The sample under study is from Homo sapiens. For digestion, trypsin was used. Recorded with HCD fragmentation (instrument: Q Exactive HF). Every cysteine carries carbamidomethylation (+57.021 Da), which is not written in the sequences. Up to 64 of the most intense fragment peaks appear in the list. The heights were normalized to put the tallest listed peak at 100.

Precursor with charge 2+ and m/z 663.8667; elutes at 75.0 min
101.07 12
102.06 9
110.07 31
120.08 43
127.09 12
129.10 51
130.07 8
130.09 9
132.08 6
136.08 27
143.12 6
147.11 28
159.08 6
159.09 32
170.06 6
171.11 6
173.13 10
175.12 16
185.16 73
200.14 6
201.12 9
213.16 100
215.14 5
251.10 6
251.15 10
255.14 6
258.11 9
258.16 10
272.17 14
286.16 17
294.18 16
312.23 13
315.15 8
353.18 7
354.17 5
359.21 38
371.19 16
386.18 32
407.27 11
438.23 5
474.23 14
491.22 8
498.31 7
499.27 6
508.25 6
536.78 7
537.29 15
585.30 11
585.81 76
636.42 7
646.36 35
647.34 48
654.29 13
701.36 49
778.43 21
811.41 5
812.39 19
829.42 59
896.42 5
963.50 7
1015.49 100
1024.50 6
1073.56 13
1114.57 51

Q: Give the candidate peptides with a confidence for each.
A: VLVWQNLDSPR (prob. 99%)

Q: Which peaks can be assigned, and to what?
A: 175.12 [y1], 272.17 [y2], 359.21 [y3], 474.23 [y4], 701.36 [y6], 829.42 [y7], 1015.49 [y8], 508.25 [y8^2], 1114.57 [y9], 213.16 [b2], 312.23 [b3], 498.31 [b4], 255.14 [y2-17], 811.41 [y7-18], 812.39 [y7-17], 185.16 [a2], 258.16 [internal VW-28], 286.16 [internal VW], 315.15 [internal WQ], 101.07 [immonium Q], 159.09 [immonium W]

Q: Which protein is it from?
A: Low-density lipoprotein receptor-related protein 4 (LRP4, O75096), residues 1160 to 1170.

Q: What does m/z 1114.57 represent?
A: The m/z 1114.57 peak is y9, meaning the last 9 residues (VWQNLDSPR), charge 1+.

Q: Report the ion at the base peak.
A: The annotation at m/z 1015.49 is y8, which stands for the last 8 residues (WQNLDSPR), charge 1+.